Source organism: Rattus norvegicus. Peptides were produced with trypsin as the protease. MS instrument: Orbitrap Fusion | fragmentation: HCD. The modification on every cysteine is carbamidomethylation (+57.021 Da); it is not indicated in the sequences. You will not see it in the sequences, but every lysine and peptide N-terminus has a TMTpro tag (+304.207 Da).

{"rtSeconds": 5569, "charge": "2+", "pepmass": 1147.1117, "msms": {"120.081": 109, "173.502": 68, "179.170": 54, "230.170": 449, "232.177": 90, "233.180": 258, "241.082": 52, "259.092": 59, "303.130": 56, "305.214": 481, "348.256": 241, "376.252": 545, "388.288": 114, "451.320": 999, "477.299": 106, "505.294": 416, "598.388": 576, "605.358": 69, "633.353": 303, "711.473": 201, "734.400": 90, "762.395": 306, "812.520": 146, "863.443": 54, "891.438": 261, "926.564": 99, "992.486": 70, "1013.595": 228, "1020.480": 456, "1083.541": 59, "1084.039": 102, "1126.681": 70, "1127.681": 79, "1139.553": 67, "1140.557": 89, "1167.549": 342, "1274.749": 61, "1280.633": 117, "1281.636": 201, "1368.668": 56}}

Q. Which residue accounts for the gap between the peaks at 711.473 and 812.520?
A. Here the gap is 101.047, a match for threonine (T) with its residue mass of 101.048.

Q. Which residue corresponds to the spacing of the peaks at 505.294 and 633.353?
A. The two peaks differ by 128.059; this matches glutamine (Q), residue mass 128.059.

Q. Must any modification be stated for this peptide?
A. No.

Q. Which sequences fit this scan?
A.
#1 AEQEEEFISNTLFK - 99%

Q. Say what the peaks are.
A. 120.081 = imm F | 241.082 = internal EE-H2O | 259.092 = internal EE | 303.130 = internal SNT | 305.214 = tag ion | 348.256 = a1 | 376.252 = b1 | 451.320 = y1 | 477.299 = a2 | 505.294 = b2 | 598.388 = y2 | 605.358 = a3 | 633.353 = b3 | 711.473 = y3 | 734.400 = a4 | 762.395 = b4 | 812.520 = y4 | 863.443 = a5 | 891.438 = b5 | 926.564 = y5 | 992.486 = a6 | 1013.595 = y6 | 1020.480 = b6 | 1126.681 = y7 | 1127.681 = y7 M+1 | 1139.553 = a7 | 1140.557 = a7 M+1 | 1167.549 = b7 | 1280.633 = b8

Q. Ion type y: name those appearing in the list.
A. y1, y2, y3, y4, y5, y6 and y7.

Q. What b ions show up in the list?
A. b1, b2, b3, b4, b5, b6, b7 and b8.